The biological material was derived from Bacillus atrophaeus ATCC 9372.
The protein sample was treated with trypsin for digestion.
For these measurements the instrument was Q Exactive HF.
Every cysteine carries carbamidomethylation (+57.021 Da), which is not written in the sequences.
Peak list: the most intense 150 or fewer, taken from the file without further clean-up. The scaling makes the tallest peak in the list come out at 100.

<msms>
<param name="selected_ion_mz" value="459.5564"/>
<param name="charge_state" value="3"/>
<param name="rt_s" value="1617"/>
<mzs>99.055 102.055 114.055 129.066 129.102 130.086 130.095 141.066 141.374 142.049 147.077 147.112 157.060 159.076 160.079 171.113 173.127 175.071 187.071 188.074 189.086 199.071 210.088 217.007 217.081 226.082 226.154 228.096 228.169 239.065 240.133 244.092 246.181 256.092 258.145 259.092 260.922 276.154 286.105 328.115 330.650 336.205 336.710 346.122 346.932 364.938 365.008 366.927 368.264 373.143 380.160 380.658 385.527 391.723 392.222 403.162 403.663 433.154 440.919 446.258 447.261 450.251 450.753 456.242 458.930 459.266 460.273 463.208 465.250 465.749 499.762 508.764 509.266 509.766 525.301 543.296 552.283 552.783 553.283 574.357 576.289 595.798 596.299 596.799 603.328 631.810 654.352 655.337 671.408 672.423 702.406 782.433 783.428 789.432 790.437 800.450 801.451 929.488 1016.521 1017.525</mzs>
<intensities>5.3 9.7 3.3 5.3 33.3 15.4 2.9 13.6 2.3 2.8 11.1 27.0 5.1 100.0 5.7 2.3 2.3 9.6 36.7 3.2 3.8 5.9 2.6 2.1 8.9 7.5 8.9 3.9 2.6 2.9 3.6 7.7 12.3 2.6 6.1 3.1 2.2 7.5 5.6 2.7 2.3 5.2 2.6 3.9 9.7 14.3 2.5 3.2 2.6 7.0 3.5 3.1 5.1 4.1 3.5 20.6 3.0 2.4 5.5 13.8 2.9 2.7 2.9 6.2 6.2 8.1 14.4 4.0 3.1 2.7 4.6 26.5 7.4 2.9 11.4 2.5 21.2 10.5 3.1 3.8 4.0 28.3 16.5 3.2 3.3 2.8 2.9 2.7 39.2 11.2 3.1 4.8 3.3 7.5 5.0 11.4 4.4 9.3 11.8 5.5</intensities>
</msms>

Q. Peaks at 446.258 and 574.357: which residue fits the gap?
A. It works out to 128.099, which fits lysine (K) (residue mass 128.095).

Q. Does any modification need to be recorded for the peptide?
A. No, there is none to report.

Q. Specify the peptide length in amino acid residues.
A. 13 amino acid residues.

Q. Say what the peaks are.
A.
147.11: y(1)
276.15: y(2)
446.26: y(4)
574.36: y(5)
671.41: y(6)
336.21: y(6)^2
800.45: y(7)
929.49: y(8)
465.25: y(8)^2
1016.52: y(9)
508.76: y(9)^2
552.28: y(10)^2
595.80: y(11)^2
187.07: b(2)
129.10: y(1)-H2O
130.09: y(1)-NH3
258.15: y(2)-H2O
782.43: y(7)-H2O
391.72: y(7)-H2O^2
456.24: y(8)-H2O^2
499.76: y(9)-H2O^2
256.09: b(3)-H2O
159.08: a(2)
147.08: int. SS-CO
157.06: int. SS-H2O
171.11: int. GL
175.07: int. SS
189.09: int. SE-CO
199.07: int. SE-H2O
217.08: int. SE
226.15: int. PK
259.09: int. EE
328.12: int. SEE-H2O
346.12: int. SEE
433.15: int. SSEE
525.30: int. PKGLE
102.06: E immonium
160.08: a(2) 13C
188.07: b(2) 13C
336.71: y(6)^2 13C
392.22: y(7)-H2O^2 13C
447.26: y(4) 13C
465.75: y(8)^2 13C
509.27: y(9)^2 13C
509.77: y(9)^2 13C2
552.78: y(10)^2 13C
553.28: y(10)^2 13C2
596.30: y(11)^2 13C
596.80: y(11)^2 13C2
801.45: y(7) 13C
1017.53: y(9) 13C

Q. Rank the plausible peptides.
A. DASSSEEPKGLEK
Probability: 99%
Other possibilities: none

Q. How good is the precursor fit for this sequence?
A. Calculated m/z 459.5562 implies an error of +0.5 ppm.

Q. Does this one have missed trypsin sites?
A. missed=1; after K9.